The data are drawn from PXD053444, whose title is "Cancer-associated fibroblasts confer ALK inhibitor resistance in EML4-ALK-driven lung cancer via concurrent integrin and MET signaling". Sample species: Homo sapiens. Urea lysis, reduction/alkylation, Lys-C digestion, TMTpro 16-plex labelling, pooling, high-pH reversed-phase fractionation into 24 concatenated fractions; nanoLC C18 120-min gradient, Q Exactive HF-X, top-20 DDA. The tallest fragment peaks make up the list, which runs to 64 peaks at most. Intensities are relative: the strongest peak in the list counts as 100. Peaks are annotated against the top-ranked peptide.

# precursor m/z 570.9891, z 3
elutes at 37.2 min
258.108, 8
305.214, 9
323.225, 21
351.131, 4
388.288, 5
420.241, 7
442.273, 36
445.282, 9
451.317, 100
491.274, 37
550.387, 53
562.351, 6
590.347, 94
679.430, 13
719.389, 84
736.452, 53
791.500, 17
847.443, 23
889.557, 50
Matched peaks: y1 at 451.317; y2 at 550.387; y3 at 679.430; y4 at 736.452; b1 at 420.241; b2 at 491.274; b3 at 590.347; b4 at 719.389; b5 at 847.443; a3 at 562.351; int(EQ) at 258.108; intact tag at 305.214
Top candidate: (+304.21)-DAVEQQGEVK(+304.21)
Posterior probability: 99%
Modifications: a TMTpro tag on the N-terminus and a TMTpro tag on K10; Formula: C61[13C]14H125N15[15N]4O25; Theoretical neutral mass: 1709.9445 Da; Mass error: +0.6 ppm; Bonds covered: 9 of 9; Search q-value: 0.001; Source protein: Cell growth-regulating nucleolar protein (LYAR, Q9NX58); Organism: Homo sapiens